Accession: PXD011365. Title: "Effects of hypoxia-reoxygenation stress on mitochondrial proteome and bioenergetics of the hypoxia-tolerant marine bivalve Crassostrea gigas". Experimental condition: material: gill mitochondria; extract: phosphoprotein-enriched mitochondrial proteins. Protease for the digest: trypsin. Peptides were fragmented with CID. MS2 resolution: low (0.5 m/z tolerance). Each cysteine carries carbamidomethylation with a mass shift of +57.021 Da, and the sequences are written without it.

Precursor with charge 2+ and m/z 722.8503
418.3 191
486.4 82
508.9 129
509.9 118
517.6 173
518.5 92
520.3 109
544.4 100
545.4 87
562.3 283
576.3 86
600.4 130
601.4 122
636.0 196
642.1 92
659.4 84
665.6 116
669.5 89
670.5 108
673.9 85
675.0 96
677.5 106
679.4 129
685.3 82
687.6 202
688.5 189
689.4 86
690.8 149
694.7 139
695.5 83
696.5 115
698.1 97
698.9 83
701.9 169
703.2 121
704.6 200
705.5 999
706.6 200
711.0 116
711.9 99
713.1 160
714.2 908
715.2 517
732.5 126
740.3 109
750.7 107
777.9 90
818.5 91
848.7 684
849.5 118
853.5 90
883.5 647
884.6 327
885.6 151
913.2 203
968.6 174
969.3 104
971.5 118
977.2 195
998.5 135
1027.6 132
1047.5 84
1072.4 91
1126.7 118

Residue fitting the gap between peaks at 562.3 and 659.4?
The step is 97.1; proline (P) has residue mass 97.1 and matches it.

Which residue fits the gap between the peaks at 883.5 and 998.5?
Gap: 115.0 | Match: aspartate (D) | Residue mass: 115.0

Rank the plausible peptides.
SSASNDPAPTVVDGK (prob. 99%)

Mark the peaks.
418.3  y4
562.3  b6
600.4  y6-18 or y12^2+
636.0  y13^2+
659.4  b7
679.4  y14^2+
714.2  precursor-18^2+
883.5  y9
884.6  y9 13C
998.5  y10
1027.6  b11
1126.7  b12